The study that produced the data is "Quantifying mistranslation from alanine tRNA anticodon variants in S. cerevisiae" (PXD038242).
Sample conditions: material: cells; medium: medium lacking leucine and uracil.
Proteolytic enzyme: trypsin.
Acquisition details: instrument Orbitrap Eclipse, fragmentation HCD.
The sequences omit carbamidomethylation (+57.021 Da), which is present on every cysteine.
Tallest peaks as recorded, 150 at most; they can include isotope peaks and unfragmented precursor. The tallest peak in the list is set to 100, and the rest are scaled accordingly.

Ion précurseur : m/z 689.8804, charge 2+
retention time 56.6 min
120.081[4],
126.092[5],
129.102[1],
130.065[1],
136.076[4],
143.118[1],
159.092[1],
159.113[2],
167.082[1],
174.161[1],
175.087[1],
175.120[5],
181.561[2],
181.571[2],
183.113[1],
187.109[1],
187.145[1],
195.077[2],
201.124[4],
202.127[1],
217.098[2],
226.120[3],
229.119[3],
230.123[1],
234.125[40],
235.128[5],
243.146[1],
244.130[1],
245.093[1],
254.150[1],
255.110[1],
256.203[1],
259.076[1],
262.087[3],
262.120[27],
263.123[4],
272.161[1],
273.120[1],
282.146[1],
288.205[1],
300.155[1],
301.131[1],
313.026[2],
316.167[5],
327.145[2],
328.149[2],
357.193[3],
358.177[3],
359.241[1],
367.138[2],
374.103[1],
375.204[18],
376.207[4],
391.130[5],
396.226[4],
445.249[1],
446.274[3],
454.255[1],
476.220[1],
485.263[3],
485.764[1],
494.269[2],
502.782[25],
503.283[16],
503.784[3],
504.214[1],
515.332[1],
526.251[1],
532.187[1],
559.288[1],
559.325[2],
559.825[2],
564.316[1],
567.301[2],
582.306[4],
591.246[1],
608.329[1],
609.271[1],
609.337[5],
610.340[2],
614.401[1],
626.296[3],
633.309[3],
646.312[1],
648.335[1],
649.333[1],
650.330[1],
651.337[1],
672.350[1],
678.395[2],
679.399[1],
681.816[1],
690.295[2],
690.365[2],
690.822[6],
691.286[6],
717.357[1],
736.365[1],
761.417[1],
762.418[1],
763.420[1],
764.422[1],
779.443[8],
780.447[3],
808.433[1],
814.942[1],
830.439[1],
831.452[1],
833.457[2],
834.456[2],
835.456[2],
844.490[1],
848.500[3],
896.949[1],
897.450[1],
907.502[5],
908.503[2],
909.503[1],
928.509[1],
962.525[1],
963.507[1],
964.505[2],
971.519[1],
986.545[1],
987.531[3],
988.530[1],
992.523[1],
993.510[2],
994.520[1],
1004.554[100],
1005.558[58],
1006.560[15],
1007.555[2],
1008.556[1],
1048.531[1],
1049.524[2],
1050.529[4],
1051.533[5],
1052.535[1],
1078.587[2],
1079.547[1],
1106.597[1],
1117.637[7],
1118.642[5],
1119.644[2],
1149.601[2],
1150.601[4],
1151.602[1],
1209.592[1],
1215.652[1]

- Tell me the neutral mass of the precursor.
  1377.746 Da = 2 × (m/z − 1.00728).

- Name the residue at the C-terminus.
  Residue: arginine (R).

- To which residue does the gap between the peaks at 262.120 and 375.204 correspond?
  The gap is 113.084, which matches leucine or isoleucine (L/I), residue mass 113.084.

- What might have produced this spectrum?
  NFIPQK(+42.01)YSALR [99%]

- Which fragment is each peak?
    175.120 y1
  288.205 y2
  359.241 y3
  446.274 y4
  609.337 y5
  779.443 y6
  907.502 y7
  454.255 y7^2+
  1004.554 y8
  502.782 y8^2+
  1117.637 y9
  559.325 y9^2+
  262.120 b2
  375.204 b3
  762.418 y6-17
  445.249 y7-18^2+
  986.545 y8-18
  987.531 y8-17
  494.269 y8-17^2+
  245.093 b2-17
  357.193 b3-18
  358.177 b3-17
  582.306 b5-18
  234.125 a2
  226.120 internal PQ
  254.150 internal SAL-18
  272.161 internal SAL
  396.226 internal PQK(+42.01)
  559.288 internal PQK(+42.01)Y
  717.357 internal PQK(+42.01)YSA
  120.081 imm F
  126.092 imm K(ac)-17
  136.076 imm Y
  143.118 imm K(ac)
  235.128 a2 iso1
  263.123 b2 iso1
  376.207 b3 iso1
  503.283 y8^2+ iso1
  503.784 y8^2+ iso2
  559.825 y9^2+ iso1
  610.340 y5 iso1
  763.420 y6-17 iso1
  764.422 y6-17 iso2
  780.447 y6 iso1
  908.503 y7 iso1
  909.503 y7 iso2
  988.530 y8-17 iso1
  1005.558 y8 iso1
  1006.560 y8 iso2
  1007.555 y8 iso3
  1118.642 y9 iso1
  1119.644 y9 iso2

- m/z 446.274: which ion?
  The peak at m/z 446.274 is assigned to y4, which represents the last 4 residues (SALR), charge 1+.